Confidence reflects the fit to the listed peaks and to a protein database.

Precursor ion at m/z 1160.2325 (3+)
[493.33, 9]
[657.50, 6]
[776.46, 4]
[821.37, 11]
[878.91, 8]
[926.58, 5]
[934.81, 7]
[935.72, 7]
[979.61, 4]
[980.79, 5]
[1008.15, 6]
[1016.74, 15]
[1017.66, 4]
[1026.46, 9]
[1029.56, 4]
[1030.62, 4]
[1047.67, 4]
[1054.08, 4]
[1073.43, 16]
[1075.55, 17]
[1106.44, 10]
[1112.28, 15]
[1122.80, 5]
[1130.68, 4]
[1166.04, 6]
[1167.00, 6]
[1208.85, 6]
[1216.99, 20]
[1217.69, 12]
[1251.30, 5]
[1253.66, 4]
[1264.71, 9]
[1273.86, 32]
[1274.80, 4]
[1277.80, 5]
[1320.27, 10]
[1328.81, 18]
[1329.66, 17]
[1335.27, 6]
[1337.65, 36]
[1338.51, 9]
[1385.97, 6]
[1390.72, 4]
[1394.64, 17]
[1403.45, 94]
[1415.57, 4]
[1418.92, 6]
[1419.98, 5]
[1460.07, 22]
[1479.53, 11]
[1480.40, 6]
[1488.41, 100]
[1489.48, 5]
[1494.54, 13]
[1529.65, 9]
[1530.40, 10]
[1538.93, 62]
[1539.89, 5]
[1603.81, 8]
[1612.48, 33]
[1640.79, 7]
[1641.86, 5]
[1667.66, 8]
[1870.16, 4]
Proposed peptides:
1. AGQFTGLMQLTWLYLDHNHIC[+57.0215]SVQGDAFQK (90%)
Modified residues: carbamidomethylation on C21
Calculated monoisotopic mass: 3477.6598 Da
Precursor mass error: +4.6 ppm
Intensity explained: 13%
Bonds covered: 7 of 29
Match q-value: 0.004
Observed mass: 3477.676 Da
Residues whose order the peaks leave open: A1-L10, L15-D16, H17-D26, A27-K30
Labelled peaks:
  493.33 y4
  1640.79 y14
  821.37 y14 2+
  934.81 y16 2+
  1016.74 y17 2+
  1073.43 y18 2+
  1166.04 y19 2+
  1216.99 y20 2+
  1047.67 b10
  776.46 y7-NH3
  1029.56 b10-H2O
  1641.86 y14 13C

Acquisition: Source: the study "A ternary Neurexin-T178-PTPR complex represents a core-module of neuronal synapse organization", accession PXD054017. The study covers Mus musculus and Rattus norvegicus. Recorded for this sample: material: brain membrane fraction; treatment: affinity purification with anti-NRX1-3; method: Orbitrap Elite, CID top10. Cleaved with trypsin. Fragmentation = CID. Low-resolution MS/MS; allow 0.5 m/z on fragment masses.